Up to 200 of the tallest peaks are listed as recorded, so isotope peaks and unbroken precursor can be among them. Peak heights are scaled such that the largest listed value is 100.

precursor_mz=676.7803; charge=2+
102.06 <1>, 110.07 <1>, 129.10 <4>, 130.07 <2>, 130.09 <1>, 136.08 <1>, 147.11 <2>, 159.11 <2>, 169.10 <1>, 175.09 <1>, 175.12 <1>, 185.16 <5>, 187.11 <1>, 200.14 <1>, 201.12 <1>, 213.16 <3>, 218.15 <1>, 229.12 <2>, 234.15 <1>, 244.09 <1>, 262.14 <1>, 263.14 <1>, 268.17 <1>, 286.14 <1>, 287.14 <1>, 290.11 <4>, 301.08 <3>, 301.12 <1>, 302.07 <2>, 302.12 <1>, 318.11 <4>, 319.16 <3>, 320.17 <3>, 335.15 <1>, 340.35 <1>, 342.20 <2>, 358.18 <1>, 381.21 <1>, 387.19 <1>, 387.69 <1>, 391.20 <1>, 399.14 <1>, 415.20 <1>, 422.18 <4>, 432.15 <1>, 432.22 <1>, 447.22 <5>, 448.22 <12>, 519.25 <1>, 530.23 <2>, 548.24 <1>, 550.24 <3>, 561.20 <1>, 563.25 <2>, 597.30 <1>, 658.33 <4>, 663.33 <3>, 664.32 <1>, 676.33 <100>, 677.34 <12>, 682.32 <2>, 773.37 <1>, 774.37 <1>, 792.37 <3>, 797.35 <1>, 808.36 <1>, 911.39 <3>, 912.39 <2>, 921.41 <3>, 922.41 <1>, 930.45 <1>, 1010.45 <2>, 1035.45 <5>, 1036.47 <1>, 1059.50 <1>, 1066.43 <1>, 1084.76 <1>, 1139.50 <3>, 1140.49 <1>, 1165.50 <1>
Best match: DW(ox)NEELQSC(cam)R
Confidence: 75%
Precursor neutral mass: 1351.546 Da
Fragment matches:
mz,ion
1035.45,y8+
318.11,b2+
422.18,y3+
290.11,a2+
792.37,y6+
663.33,y5+
550.24,y4+
921.41,y7+
335.15,y2+
175.12,y1+
432.15,b3+
561.20,b4+
102.06,immonium E
922.41,y7+ 13C

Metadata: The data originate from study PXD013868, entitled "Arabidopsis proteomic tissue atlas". The sample was sourced from Arabidopsis thaliana. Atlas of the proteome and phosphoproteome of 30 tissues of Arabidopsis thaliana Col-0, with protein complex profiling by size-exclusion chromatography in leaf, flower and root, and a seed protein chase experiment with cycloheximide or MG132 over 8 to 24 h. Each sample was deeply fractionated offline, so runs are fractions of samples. Recorded for this sample: strain: Columbia-0; genotype: wild type. Peptides were generated by digestion with trypsin. Note that the data were acquired on Q Exactive HF with HCD fragmentation.